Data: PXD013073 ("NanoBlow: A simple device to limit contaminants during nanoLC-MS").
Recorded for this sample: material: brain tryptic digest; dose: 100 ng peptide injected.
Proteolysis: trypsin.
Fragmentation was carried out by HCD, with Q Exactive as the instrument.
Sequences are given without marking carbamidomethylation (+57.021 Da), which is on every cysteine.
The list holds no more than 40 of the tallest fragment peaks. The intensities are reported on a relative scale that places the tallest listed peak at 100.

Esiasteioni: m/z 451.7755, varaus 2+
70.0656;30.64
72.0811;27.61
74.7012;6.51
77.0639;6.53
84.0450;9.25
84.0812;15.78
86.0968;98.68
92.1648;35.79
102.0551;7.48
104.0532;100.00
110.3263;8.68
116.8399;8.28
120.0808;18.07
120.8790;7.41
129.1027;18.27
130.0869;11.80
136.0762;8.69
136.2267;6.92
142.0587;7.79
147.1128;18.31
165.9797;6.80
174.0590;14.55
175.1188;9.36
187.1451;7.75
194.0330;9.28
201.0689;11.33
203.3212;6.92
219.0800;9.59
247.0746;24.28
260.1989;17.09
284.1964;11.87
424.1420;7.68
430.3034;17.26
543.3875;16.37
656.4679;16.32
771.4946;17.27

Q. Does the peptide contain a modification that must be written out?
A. The answer is no.

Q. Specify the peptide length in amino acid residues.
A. 8 residues.

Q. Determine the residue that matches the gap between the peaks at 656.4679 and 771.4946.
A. Difference 115.0267, in line with aspartate (D) (residue mass 115.0269).

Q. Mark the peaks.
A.
immonium K-NH3: 84.08
immonium L/I: 86.10
immonium M: 104.05
y1-H2O: 129.10
y1-NH3: 130.09
y1: 147.11
a2: 219.08
b2: 247.07
y2: 260.20
LIG internal: 284.20
y4: 430.30
y5: 543.39
y6: 656.47
y7: 771.49

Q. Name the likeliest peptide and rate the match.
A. MDLIGLLK [secure]

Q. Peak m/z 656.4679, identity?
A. The ion at m/z 656.4679 is y6, corresponding to the last 6 residues (LIGLLK), charge 1+.

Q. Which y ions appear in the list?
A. y1, y2, y4, y5, y6 and y7.

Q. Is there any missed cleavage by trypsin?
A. It has none.

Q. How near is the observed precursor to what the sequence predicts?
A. The expected m/z is 451.7726, making the error +6.4 ppm.